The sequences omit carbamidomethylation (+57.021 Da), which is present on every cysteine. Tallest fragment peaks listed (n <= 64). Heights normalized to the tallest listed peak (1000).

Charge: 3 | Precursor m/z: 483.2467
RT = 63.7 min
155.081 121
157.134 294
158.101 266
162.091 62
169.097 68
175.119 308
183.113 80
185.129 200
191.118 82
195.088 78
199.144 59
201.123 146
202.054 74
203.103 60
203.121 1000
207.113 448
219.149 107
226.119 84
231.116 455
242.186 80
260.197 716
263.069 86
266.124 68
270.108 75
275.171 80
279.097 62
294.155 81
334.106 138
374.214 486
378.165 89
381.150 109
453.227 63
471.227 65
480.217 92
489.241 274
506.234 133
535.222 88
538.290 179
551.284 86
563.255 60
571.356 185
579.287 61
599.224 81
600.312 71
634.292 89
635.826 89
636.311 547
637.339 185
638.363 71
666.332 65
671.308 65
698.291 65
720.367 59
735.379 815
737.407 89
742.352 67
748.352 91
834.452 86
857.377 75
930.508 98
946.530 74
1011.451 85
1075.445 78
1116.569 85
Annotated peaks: 260.20 y2 +LK, 538.29 y4 +YD, 930.51 y8, 1116.57 y10 +DA, 185.13 b2 +IA, 242.19 y2-H2O, 157.13 a2
Potential peptides:
1) IAM[Oxidation]DAGHVVYDLK 0.90
Modifications: oxidation on M3
Molecular formula: C64H102N16O20S
Calculated mass: 1446.7177 Da
Intensity explained: 16%
Backbone bonds with an ion: 5 of 12
Source protein: DUF2125 domain-containing protein (SPO3441, Q5LMX1)
Location: 282-294
Taxon: Ruegeria pomeroyi
Observed mass: 1446.718 Da

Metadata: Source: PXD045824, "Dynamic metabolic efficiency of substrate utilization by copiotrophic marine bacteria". Species listed for the study: Alteromonas macleodii and Ruegeria pomeroyi DSS-3. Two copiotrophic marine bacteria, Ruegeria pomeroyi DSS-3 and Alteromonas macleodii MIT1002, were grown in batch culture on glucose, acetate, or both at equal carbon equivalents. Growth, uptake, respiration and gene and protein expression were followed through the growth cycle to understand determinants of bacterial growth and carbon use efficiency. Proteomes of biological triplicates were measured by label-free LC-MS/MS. The sample: strain: DSS-3; material: cells; medium: glucose + acetate. Protease: trypsin. Spectra from Orbitrap Fusion.